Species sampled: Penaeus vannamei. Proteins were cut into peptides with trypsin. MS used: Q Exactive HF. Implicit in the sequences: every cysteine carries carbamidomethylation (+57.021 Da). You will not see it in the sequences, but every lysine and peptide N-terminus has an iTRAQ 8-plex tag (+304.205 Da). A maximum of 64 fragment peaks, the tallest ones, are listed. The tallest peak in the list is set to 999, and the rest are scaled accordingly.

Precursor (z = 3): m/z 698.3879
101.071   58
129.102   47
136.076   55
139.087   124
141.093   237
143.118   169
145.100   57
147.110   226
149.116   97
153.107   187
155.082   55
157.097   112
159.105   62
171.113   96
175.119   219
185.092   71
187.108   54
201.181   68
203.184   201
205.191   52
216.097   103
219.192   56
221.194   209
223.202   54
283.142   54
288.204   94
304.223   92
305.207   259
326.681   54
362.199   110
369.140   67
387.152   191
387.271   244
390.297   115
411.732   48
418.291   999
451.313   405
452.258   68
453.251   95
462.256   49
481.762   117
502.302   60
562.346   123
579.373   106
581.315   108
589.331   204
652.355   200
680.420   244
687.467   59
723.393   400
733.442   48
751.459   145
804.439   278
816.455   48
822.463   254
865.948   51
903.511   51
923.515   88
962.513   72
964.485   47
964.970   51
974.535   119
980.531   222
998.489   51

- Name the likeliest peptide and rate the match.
  FEAAVTGFSQATQK
How sure: 0.99

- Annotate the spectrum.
  101.071 (imm. Q), 451.313 (y1+), 562.346 (y2-NH3+), 579.373 (y2+), 581.315 (b2+), 652.355 (b3+), 680.420 (y3+), 723.393 (b4+), 733.442 (y4-H2O+), 751.459 (y4+), 804.439 (b5-H2O+), 822.463 (b5+), 923.515 (b6+), 962.513 (b7-H2O+), 980.531 (b7+)

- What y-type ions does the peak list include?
  y1, y2, y3 and y4.

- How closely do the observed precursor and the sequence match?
  Against the calculated m/z of 698.3878, the error is +0.2 ppm.